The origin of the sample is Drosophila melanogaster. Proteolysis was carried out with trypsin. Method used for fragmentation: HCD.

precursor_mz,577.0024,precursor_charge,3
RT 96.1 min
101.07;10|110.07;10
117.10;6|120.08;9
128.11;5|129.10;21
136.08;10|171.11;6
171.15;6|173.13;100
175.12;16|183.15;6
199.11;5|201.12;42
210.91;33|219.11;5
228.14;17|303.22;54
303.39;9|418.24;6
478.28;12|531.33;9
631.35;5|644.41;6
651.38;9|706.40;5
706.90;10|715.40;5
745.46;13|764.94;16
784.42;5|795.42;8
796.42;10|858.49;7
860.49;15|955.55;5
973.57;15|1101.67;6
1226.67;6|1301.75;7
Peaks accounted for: 175.12 (y1 +R) | 303.22 (y2 +K) | 418.24 (y3 +D) | 531.33 (y4 +L) | 644.41 (y5 +L) | 745.46 (y6 +T) | 860.49 (y7 +D) | 973.57 (y8 +L) | 1101.67 (y9 +K) | 1301.75 (y11 +AE) | 651.38 (y11++) | 715.40 (y12++ +Q) | 764.94 (y13++ +V) | 201.12 (b2 +TV) | 706.40 (y12-H2O++) | 706.90 (y12-NH3++) | 173.13 (a2) | 228.14 (internal VQ) | 101.07 (immonium Q)
Ranking:
- TVVQAEKLDTLLDKR - 99%
PTMs: none
Monoisotopic mass: 1727.9781 Da
Precursor mass error: +4.2 ppm
Backbone bonds with an ion: 12 of 14
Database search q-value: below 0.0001
Taxon: Drosophila melanogaster
Measured neutral mass: 1727.985 Da
Residues whose order the peaks leave open: T1-V2, A5-E6